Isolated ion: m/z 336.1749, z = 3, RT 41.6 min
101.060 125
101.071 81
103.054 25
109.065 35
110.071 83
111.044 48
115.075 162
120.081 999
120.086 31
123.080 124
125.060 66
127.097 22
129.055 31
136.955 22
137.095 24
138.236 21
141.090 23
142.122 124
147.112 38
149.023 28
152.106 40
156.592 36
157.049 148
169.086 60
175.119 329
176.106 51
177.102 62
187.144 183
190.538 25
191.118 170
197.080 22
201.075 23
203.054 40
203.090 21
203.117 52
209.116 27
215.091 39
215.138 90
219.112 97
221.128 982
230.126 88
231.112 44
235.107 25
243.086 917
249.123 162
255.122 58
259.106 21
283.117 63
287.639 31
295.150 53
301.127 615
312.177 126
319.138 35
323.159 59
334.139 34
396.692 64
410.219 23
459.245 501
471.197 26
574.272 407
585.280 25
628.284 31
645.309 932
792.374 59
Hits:
  ITFADFHR (confidence 0.99)
Calculated mass: 1005.5032 Da | Precursor error: -0.3 ppm | Matched intensity: 62% | Protein: Lysophosphatidylcholine acyltransferase 1 (LPCAT1, Q8NF37) | Position in protein: 471-478 | Species: Homo sapiens | Precursor neutral mass: 1005.503 Da | Order taken from the database: I1-T2
Fragment ions: {"immonium H": 110.07, "immonium F": 120.08, "y2^2": 156.59, "y1": 175.12, "a2": 187.14, "int FA-CO": 191.12, "b2": 215.14, "int FA": 219.11, "int TF-CO": 221.13, "y3^2": 230.13, "int TF-H2O": 231.11, "int TF": 249.12, "y4^2": 287.64, "y2-NH3": 295.15, "y2": 312.18, "y5^2": 323.16, "int FAD": 334.14, "y6^2": 396.69, "y3": 459.25, "int ADFH": 471.20, "y4": 574.27, "y5-NH3": 628.28, "y5": 645.31, "y6": 792.37}

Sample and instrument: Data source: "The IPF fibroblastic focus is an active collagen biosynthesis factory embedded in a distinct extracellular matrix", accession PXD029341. Sample: Homo sapiens. The sample: material: lung tissue, laser capture microdissected; clinical group: non-fibrotic control. Proteolysis was carried out with trypsin. Instrument: Q Exactive HF (fragmentation by HCD).